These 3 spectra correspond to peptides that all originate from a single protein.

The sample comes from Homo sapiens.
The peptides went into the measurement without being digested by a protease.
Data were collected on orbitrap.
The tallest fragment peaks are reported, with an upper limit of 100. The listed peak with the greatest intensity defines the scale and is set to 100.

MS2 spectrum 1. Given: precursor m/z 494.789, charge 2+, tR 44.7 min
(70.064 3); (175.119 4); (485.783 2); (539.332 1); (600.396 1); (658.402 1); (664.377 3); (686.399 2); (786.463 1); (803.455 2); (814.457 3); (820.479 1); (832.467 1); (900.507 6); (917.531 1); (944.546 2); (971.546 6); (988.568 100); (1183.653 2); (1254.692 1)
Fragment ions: y_1 +R (175.12), y_5 (664.38), y_6 +R (820.48), y_7 +P (917.53), b_5 (539.33), b_6 +F (686.40), b_7 +Q (814.46), y_6-NH3 (803.46), y_7-NH3 (900.51), a_6 (658.40), a_7 (786.46), precursor-H2O(2+) (485.78), precursor (988.57), P immonium (70.06)
Sequences that fit:
1) APRTIFQR	near certain

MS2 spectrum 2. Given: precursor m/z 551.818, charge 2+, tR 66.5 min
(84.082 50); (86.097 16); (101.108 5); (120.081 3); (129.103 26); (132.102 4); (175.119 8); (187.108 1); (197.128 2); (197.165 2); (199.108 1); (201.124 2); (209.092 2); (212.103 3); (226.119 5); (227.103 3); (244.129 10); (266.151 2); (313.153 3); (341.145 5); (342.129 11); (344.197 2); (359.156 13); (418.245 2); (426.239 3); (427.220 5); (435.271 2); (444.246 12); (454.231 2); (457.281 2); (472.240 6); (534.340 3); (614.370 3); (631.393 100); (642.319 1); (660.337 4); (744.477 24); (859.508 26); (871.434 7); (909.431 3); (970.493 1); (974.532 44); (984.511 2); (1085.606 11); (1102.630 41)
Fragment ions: y_1 +R (175.12), y_3 +FL (435.27), y_4 +V (534.34), y_5 +P (631.39), y_6 +I (744.48), y_7 +D (859.51), y_8 +D (974.53), b_2 +KD (244.13), b_3 +D (359.16), b_4 +I (472.24), y_3-NH3 (418.25), y_5-NH3 (614.37), b_2-H2O (226.12), b_2-NH3 (227.10), b_3-H2O (341.15), b_3-NH3 (342.13), b_4-H2O (454.23), a_1 (101.11), a_4 (444.25), precursor (1102.63), PV internal (197.13), PVF internal (344.20), IPVF internal (457.28), K-NH3 immonium (84.08), L/I immonium (86.10), F immonium (120.08)
Sequences that fit:
1) KDDIPVFLR	near certain

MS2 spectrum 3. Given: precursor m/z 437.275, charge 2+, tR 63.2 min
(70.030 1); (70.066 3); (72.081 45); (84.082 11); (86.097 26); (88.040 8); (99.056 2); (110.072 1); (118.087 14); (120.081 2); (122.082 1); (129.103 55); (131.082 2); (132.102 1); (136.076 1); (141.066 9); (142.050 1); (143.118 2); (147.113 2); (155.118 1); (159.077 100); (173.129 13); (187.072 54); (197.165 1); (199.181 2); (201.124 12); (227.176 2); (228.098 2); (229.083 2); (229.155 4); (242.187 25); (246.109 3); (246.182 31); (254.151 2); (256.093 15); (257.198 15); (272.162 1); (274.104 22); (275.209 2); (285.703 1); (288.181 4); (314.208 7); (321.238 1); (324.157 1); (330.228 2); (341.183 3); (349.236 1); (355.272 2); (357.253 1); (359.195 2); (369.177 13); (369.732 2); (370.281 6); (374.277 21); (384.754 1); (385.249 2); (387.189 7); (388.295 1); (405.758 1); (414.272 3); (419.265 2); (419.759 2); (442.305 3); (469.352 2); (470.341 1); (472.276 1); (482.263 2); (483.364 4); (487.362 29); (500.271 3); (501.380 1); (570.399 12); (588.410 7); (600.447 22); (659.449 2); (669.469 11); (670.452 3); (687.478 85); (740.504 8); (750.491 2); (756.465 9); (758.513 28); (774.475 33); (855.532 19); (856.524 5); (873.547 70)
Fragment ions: y_1 +V (118.09), y_2 +K (246.18), y_3 +K (374.28), y_4 +L (487.36), y_5 +L (600.45), y_6 +S (687.48), y_7 +A (758.51), b_2 +DA (187.07), b_3 +S (274.10), b_4 +L (387.19), b_5 +L (500.27), b_7 +KK (756.47), y_2-NH3 (229.16), y_3-NH3 (357.25), y_4-H2O (469.35), y_6-H2O (669.47), y_6-NH3 (670.45), y_7-H2O (740.50), b_3-H2O (256.09), b_4-H2O (369.18), b_5-H2O (482.26), b_7-H2O(2+) (369.73), a_1 (88.04), a_2 (159.08), a_3 (246.11), a_4 (359.20), a_5 (472.28), precursor (873.55), SL-CO internal (173.13), LL-CO internal (199.18), SL internal (201.12), LL internal (227.18), LK internal (242.19), ASL-H2O internal (254.15), KK internal (257.20), ASL internal (272.16), SLL internal (314.21), LLK internal (355.27), LKK internal (370.28), ASLL internal (385.25), SLLK internal (442.31), LLKK internal (483.36), V immonium (72.08), K-NH3 immonium (84.08), L/I immonium (86.10)
Sequences that fit:
1) DASLLKKV	near certain

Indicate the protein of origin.
Ataxin-10 (ATXN10, Q9UBB4).

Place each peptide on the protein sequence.
APRTIFQR (42-49), KDDIPVFLR (262-270), DASLLKKV (446-453).

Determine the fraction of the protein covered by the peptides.
They account for 25 of the protein's 475 residues (5%).